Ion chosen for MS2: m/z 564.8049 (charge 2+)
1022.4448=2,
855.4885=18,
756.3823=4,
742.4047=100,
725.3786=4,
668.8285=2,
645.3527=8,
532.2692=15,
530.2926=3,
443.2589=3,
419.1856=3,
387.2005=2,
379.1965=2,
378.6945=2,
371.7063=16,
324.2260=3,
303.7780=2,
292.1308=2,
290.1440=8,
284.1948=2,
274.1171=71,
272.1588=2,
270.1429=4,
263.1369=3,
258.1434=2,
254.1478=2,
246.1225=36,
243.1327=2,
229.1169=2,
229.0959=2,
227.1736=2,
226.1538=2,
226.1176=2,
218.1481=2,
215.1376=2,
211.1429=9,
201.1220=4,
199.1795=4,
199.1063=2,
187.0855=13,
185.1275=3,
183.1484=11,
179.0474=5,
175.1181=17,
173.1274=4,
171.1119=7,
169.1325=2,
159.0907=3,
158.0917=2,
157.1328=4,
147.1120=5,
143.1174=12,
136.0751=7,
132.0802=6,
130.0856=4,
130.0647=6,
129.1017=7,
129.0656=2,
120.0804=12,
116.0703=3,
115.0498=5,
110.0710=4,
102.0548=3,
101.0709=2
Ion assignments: 175.1181 = y1, 290.1440 = y2, 419.1856 = y3, 532.2692 = y4, 645.3527 = y5, 742.4047 = y6, 371.7063 = y6++, 855.4885 = y7, 274.1171 = b2, 387.2005 = b3, 158.0917 = y1-NH3, 725.3786 = y6-NH3, 246.1225 = a2, 183.1484 = int(LP-CO), 199.1795 = int(II-CO), 211.1429 = int(LP), 215.1376 = int(IE-CO), 227.1736 = int(II), 243.1327 = int(IE), 324.2260 = int(LPI), 102.0548 = imm. E, 159.0907 = imm. W
ID: SWLPIIEDR
Match probability: 99%
Not ruled out: nothing close
Modified residues: none | Calculated mass: 1127.5975 Da | Precursor mass error: -2.0 ppm | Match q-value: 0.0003 | Precursor neutral mass: 1127.595 Da | Peptide ends: one end was not made by the enzyme | Residues the ladder does not order: S1-W2

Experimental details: Biological source: Actinia fragacea. Sample details: extract: SDT buffer protein extract, trypsin digest. Protein cleavage by trypsin. Tandem mass spectra were obtained on Q Exactive HF by means of HCD fragmentation.